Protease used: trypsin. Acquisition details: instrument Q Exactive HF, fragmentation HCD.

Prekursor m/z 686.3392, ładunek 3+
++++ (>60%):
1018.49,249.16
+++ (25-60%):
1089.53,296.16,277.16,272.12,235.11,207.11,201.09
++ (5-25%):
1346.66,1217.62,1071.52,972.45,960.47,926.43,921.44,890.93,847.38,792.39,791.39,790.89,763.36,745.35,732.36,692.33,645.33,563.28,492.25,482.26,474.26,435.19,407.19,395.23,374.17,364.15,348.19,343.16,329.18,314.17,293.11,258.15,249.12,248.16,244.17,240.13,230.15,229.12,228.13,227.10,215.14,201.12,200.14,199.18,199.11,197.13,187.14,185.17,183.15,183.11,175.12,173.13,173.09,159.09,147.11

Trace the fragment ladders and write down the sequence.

The precursor, m/z 686.3392 with charge state 3+, has neutral mass 2055.996 Da.

y-ion ladder, read starting at the C-terminus, from H2O plus a proton (19.018):
y1 147.11: +128.09 = K
y2 248.16: +101.05 = T
y3 395.23: +147.07 = F
y4 482.26: +87.03 = S
y5 645.33: +163.07 = Y
y6 792.39: +147.06 = F
y7 921.44: +129.05 = E
y8 1018.49: +97.05 = P
y9 1089.53: +71.04 = A
y10 1217.62: +128.09 = K
y11 1346.66: +129.04 = E
Beyond the last y ion, up to the whole peptide (MH+): 710.34 = a gap that this step does not resolve

Reading from the N-terminal end, the b series starts at a proton (1.007):
b2 277.16: +276.15 = a gap that could be L/I + Y
b3 348.19: +71.03 = A

Between the cleavages of b 348.19 and y 1346.66, by the precursor mass: 363.16 = a gap that this step does not resolve

So far the sequence reads <276.15>A<363.16>EKAPEFYSFTK, with masses in place of the unread parts.

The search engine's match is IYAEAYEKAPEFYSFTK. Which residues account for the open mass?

- IY: calculated 276.147, observed 276.15
- EAY: calculated 363.143, observed 363.16
Its calculated mass is 2055.983 Da, and the precursor gives 2055.996.

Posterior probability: 0.99
Fragment annotation: 147.11 = y1, 173.09 = int(AE-28), 199.11 = int(PE-28), 200.14 = int(KA), 201.09 = int(AE), 207.11 = int(YA-28), 227.10 = int(PE), 230.15 = y2-18, 235.11 = int(YA), 240.13 = int(EK-18), 248.16 = y2, 249.12 = int(FT), 249.16 = a2, 258.15 = int(EK), 272.12 = int(AEA), 277.16 = b2, 293.11 = int(YE), 329.18 = int(EKA), 348.19 = b3, 364.15 = int(YAE), 374.17 = int(PEF), 395.23 = y3, 435.19 = int(YAEA), 482.26 = y4, 492.25 = int(AYEK), 645.33 = y5, 790.89 = y13^2, 791.39 = y13^2 iso1, 792.39 = y6, 890.93 = y15^2, 921.44 = y7, 1018.49 = y8, 1071.52 = y9-18, 1089.53 = y9, 1217.62 = y10, 1346.66 = y11